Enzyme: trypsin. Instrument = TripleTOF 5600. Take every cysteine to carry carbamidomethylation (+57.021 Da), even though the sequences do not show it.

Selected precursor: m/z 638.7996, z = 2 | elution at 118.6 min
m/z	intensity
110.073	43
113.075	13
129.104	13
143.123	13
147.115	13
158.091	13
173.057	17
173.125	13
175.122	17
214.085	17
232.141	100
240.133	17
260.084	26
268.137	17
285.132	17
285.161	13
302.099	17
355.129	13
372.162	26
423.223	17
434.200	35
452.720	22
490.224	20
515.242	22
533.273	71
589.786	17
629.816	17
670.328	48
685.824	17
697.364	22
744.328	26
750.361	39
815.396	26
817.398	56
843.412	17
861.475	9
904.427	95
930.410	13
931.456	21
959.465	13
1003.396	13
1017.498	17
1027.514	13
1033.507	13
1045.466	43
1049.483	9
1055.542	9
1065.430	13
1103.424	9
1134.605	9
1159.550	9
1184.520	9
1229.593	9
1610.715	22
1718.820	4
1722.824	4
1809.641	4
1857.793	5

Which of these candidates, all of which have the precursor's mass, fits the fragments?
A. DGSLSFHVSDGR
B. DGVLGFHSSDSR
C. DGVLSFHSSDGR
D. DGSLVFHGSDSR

A fits best. Compare the matched b and y ions: 14 for A, 2 for B, 6 for C and 6 for D.

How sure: 99%
Interpreted peaks:
- 175.122: y1+
- 232.141: y2+
- 434.200: y4+
- 533.273: y5+
- 670.328: y6+
- 817.398: y7+
- 904.427: y8+
- 452.720: y8++
- 1017.498: y9+
- 173.057: b2+
- 260.084: b3+
- 744.328: b7+
- 843.412: b8+
- 1045.466: b10+
- 158.091: y1-NH3+
- 110.073: H immonium